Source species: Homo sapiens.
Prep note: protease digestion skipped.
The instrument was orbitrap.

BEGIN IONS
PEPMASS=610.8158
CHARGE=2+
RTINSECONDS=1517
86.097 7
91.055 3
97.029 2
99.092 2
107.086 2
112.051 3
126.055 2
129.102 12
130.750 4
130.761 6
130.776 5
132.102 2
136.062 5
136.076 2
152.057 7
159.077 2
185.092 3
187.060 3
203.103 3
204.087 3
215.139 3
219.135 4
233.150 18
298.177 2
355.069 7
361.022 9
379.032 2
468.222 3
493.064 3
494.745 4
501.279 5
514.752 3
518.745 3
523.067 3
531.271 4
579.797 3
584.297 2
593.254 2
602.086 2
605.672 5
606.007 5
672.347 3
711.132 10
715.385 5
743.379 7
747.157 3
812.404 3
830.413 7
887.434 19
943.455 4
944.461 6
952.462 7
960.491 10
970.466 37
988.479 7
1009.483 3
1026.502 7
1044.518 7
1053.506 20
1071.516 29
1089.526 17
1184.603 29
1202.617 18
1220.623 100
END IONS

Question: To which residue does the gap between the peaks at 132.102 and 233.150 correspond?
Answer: That is a gap of 101.048, so it matches threonine (T) (residue mass 101.048).

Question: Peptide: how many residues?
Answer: 12 amino acid residues.

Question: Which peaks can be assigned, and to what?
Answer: y1+ 132.102; y2+ 233.150; b4+ 501.279; b6+ 672.347; b7+ 743.379; b8+ 830.413; b9+ 887.434; b10+ 988.479; b10++ 494.745; b11+ 1089.526; y2-H2O+ 215.139; b8-H2O+ 812.404; b10-H2O+ 970.466; b11-H2O+ 1071.516; a7+ 715.385; a10+ 960.491; prec+ 1220.623; imm L/I 86.097

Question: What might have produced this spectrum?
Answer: TRKDGNASGTTL - confident, 99%

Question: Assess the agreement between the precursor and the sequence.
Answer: The deviation from the calculated m/z of 610.8151 is +1.1 ppm.

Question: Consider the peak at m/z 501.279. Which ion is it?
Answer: mz=501.279; ion=b4+; description=the first 4 residues (TRKD), charge 1+

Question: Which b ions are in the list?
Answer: b4, b6, b7, b8, b9, b10 and b11.